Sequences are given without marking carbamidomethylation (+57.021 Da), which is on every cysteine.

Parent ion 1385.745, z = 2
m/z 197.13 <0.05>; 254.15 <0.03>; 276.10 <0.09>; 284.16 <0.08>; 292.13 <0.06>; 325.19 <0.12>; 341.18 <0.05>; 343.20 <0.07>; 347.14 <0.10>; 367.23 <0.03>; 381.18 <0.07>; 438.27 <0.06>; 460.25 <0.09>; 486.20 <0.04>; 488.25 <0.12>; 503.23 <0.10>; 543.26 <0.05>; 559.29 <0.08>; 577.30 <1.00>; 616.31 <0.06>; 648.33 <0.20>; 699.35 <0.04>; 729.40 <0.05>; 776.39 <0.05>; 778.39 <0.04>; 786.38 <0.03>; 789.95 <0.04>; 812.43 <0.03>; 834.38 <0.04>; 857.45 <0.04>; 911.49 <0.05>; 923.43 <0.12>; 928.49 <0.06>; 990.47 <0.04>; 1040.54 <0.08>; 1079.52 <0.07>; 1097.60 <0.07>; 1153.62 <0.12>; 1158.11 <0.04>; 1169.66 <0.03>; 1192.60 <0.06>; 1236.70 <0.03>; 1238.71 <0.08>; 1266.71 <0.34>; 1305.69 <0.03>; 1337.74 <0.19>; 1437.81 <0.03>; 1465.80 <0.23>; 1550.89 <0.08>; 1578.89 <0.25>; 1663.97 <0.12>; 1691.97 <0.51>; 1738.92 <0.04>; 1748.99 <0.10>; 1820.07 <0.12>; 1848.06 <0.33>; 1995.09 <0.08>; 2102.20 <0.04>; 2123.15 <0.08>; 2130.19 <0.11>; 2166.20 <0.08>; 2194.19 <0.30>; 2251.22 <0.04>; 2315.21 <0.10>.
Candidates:
- ALASIPSRDELIAQLLGVM[Oxidation]QAPVSGFA [50%]
- ALASIPSRDELLAQLLGVM[Oxidation]QAPVSGFA [50%]
Peaks accounted for, assuming the first: 197.13 int PV; 276.10 int M[Oxidation]Q; 284.16 int PVS; 292.13 int SGF; 325.19 b4-H2O; 341.18 int PVSG; 343.20 b4; 347.14 int M[Oxidation]QA; 381.18 y4; 438.27 b5-H2O; 488.25 int PVSGF; 559.29 y6-H2O; 577.30 y6; 648.33 y7; 776.39 y8; 789.95 b15++; 911.49 b9; 923.43 y9; 1040.54 b10; 1079.52 y11; 1097.60 b21++; 1153.62 b11; 1158.11 y22++; 1192.60 y12; 1238.71 a12; 1266.71 b12; 1305.69 y13; 1337.74 b13; 1437.81 a14; 1465.80 b14; 1550.89 a15; 1578.89 b15; 1663.97 a16; 1691.97 b16; 1748.99 b17; 1820.07 a18; 1848.06 b18; 1995.09 b19; 2123.15 b20; 2130.19 b21-CH4SO; 2166.20 a21; 2194.19 b21; 2251.22 y22-CH4SO; 2315.21 y22

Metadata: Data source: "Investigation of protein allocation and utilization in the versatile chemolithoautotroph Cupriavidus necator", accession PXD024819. The origin of the sample is Cupriavidus necator H16. Sample details: strain: H16 (DSM 428); genome: GCA_000009285.2; material: whole cells; setting: chemostat steady state; medium: minimal medium, ammonium limitation (fructose carbon source); dilution rate: 0.25 per hour. Protein cleavage by trypsin. Instrument: Q Exactive HF; fragmentation: HCD.